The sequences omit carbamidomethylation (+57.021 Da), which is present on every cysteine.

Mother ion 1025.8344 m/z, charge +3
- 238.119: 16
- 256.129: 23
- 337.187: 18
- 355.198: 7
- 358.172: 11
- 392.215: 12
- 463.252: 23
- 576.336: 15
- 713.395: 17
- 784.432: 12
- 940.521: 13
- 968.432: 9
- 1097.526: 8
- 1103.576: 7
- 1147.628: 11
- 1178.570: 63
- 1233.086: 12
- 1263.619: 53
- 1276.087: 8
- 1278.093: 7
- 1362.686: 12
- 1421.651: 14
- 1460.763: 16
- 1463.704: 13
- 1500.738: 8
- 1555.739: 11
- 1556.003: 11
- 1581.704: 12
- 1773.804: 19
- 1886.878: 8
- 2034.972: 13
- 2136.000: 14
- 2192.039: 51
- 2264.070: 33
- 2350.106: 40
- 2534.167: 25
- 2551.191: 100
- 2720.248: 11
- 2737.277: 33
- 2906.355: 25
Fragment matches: internal-PAS-H2O (238.119); internal-PAS (256.129); internal-PASV (355.198); y(4)+ (392.215); y(5)+ (463.252); y(6)+ (576.336); y(7)+ (713.395); y(8)+ (784.432); y(10)+ (940.521); y(11)+ (1103.576); y(12)+ (1263.619); y(24)++ (1276.087); y(13)+ (1362.686); y(29)-H2O++ (1500.738); y(16)+ (1773.804); y(17)+ (1886.878); y(20)+ (2192.039); y(22)+ (2350.106); y(24)-NH3+ (2534.167); y(24)+ (2551.191); y(26)-NH3+ (2720.248); y(26)+ (2737.277)
Candidate: GIPASVSNSAGTFICNHVCYGVAHLAASSK - 99%
Chemical formula: C132H207N39O42S2; Error: +3.6 ppm; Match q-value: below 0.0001; Protein: Pyrrolidone-carboxylate peptidase (pcp, A0A0B7GRI8); Protein positions: 127-156; Precursor neutral mass: 3074.481 Da; Order not fixed by the main ion series: G1-A4, S5-V6, S7-N8, S9-A10, G11-F13, C15-H17, G21-V22, A27-K30

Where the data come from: Sample details: organism: Treponema phagedenis; material: cell pellet. Protein cleavage by trypsin. Which instrument? Q Exactive.